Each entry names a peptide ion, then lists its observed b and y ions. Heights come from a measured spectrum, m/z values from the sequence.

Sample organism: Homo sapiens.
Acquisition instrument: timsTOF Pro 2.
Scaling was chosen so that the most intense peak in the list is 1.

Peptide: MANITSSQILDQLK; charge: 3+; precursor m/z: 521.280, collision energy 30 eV
616.366	1.00 "y5"
516.290	0.35 "y9 2+"
260.197	0.33 "y2"
531.260	0.27 "b5"
388.255	0.26 "y3"
503.282	0.25 "y4"
618.292	0.25 "b6"
1031.573	0.23 "y9"
857.509	0.21 "y7"
729.451	0.20 "y6"
317.128	0.19 "b3"
1132.621	0.15 "y10"
705.324	0.14 "b7"
944.541	0.14 "y8"
430.212	0.14 "b4"
833.382	0.13 "b8"

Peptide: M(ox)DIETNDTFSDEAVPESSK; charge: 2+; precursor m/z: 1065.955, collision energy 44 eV
547.272	1.00 "y5"
376.154	0.53 "b3"
505.196	0.41 "b4"
961.447	0.34 "y9"
606.244	0.30 "b5"
936.362	0.28 "b8"
646.341	0.28 "y6"
835.314	0.27 "b7"
321.177	0.25 "y3"
717.378	0.24 "y7"
263.070	0.21 "b2"
846.420	0.18 "y8"
1083.430	0.17 "b9"
1296.595	0.16 "y12"

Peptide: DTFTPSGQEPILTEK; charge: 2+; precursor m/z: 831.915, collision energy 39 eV
364.150	1.00 "b3"
465.198	0.99 "b4"
834.363	0.84 "b8"
1014.547	0.74 "y9"
963.405	0.63 "b9"
377.203	0.57 "y3"
562.251	0.57 "b5"
700.424	0.55 "y6"
1101.579	0.48 "y10"
1198.631	0.37 "y11"
1173.542	0.24 "b11"

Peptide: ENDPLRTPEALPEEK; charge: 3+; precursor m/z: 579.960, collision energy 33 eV
502.251	1.00 "y4"
690.380	0.82 "y12 2+"
641.854	0.46 "y11 2+"
405.198	0.36 "y3"
615.335	0.35 "y5"
747.894	0.35 "y13 2+"
826.405	0.34 "b7"
526.754	0.33 "b9 2+"
462.233	0.31 "b8 2+"
456.737	0.30 "y8 2+"
796.384	0.30 "b14 2+"
359.120	0.24 "b3"
912.467	0.24 "y8"
804.915	0.23 "y14 2+"
686.372	0.21 "y6"
667.341	0.20 "b12 2+"
815.415	0.17 "y7"
1123.538	0.11 "b10"
725.358	0.10 "b6"

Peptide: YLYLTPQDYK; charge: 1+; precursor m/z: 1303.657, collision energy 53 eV
650.314	1.00 "y5"
751.362	0.67 "y6"
1027.510	0.57 "y8"
553.302	0.57 "b4"
994.488	0.37 "b8"
864.446	0.16 "y7"
654.350	0.14 "b5"